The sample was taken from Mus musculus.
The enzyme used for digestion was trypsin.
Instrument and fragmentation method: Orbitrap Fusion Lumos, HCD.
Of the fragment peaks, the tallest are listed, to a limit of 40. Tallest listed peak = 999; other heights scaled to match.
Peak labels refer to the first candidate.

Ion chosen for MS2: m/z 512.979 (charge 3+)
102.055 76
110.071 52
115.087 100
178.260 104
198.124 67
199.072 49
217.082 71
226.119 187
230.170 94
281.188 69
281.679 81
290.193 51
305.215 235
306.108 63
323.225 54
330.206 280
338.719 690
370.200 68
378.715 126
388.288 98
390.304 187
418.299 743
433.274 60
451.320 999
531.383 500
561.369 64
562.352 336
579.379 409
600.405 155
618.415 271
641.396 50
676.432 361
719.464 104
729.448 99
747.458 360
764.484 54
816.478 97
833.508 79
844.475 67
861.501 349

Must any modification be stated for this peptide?
Yes, it is modified: a TMTpro tag on the N-terminus and a TMTpro tag on K8.

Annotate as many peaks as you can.
| m/z | ion |
|---|---|
| 102.055 | immonium E |
| 198.124 | internal PQ-CO |
| 199.072 | internal SE-H2O |
| 217.082 | internal SE |
| 226.119 | internal PQ |
| 281.679 | y2-NH3²⁺ |
| 290.193 | y2²⁺ |
| 305.215 | tag ion |
| 330.206 | y3-NH3²⁺ |
| 338.719 | y3²⁺ |
| 390.304 | a1 |
| 418.299 | b1 |
| 451.320 | y1 |
| 531.383 | b2 |
| 561.369 | y2-H2O |
| 562.352 | y2-NH3 |
| 579.379 | y2 |
| 600.405 | b3-H2O |
| 618.415 | b3 |
| 676.432 | y3 |
| 719.464 | a4 |
| 729.448 | b4-H2O |
| 747.458 | b4 |
| 833.508 | a5 |
| 844.475 | b5-NH3 |
| 861.501 | b5 |

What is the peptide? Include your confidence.
(+304.21)-IISENPQK(+304.21), 0.99

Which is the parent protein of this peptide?
Malonate--CoA ligase ACSF3, mitochondrial (Acsf3, Q3URE1), residues 388 to 395.

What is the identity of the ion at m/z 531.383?
m/z 531.383, ion b2, the first 2 residues (II), charge 1+.

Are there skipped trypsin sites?
None were missed.